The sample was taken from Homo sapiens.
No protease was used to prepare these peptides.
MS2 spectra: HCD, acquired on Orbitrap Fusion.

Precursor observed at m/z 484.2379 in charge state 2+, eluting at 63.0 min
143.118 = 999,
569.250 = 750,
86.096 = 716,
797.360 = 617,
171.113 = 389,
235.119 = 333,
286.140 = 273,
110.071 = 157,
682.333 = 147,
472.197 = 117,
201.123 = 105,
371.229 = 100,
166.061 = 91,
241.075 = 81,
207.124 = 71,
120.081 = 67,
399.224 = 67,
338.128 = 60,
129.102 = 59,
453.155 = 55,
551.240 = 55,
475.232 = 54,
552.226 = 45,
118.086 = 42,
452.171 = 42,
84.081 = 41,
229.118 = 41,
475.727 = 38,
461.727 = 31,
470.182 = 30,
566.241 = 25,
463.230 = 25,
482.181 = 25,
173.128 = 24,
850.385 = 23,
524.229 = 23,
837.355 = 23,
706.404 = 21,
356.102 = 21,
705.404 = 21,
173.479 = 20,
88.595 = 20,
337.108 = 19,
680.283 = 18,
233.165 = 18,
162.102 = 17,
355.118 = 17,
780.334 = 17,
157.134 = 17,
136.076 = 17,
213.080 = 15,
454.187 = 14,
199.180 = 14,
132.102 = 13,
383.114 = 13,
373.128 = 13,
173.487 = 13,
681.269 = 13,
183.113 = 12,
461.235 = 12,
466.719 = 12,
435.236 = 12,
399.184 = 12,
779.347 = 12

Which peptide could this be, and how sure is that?
GLDIPHCNV
Confidence: 99%
Also possible: none

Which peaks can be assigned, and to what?
143.118 a2, 569.250 y5, 86.096 Imm-L/I, 797.360 y7, 171.113 b2, 235.119 int. PH, 286.140 b3, 110.071 Imm-H, 682.333 y6, 472.197 y4, 201.123 int. LD-28, 371.229 a4, 241.075 int. HC, 207.124 int. PH-28, 399.224 b4, 338.128 int. PHC, 475.232 precursor-18^2, 552.226 y5-17, 118.086 y1, 452.171 int. PHCN, 229.118 int. LD, 475.727 precursor-17^2, 463.230 int. DIPH, 850.385 b8, 355.118 int. HCN, 780.334 y7-17, 213.080 int. HC-28, 454.187 y4-18, 399.184 y7^2, 779.347 y7-18